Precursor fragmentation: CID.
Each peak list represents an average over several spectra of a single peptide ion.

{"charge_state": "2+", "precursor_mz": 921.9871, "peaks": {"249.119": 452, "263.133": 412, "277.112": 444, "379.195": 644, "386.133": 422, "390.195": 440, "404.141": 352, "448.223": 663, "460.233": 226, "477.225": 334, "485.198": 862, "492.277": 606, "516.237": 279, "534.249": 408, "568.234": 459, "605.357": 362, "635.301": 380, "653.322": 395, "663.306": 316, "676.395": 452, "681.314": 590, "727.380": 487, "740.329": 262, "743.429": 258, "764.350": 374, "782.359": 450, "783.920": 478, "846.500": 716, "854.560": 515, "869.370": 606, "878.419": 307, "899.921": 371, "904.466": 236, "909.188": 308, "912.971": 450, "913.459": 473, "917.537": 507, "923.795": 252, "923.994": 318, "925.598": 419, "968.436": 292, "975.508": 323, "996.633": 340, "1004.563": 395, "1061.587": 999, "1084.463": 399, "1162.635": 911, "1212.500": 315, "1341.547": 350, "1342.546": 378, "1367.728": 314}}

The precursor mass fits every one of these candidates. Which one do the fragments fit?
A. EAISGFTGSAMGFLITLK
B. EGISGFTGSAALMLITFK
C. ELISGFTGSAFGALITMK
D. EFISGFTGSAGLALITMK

D, namely EFISGFTGSAGLALITMK. Matches (b and y ions) = 0 for A, 0 for B, 4 for C and 17 for D.

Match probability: 99%
Identified fragments: 249.119 -> a2; 277.112 -> b2; 379.195 -> y3; 390.195 -> b3; 477.225 -> b4; 492.277 -> y4; 516.237 -> b5-H2O; 534.249 -> b5; 605.357 -> y5; 653.322 -> a6; 663.306 -> b6-H2O; 676.395 -> y6; 681.314 -> b6; 727.380 -> y15^2; 764.350 -> b7-H2O; 782.359 -> b7; 783.920 -> y16^2; 846.500 -> y8; 912.971 -> prec-H2O^2; 913.459 -> prec-NH3^2; 917.537 -> y9; 1004.563 -> y10; 1061.587 -> y11; 1162.635 -> y12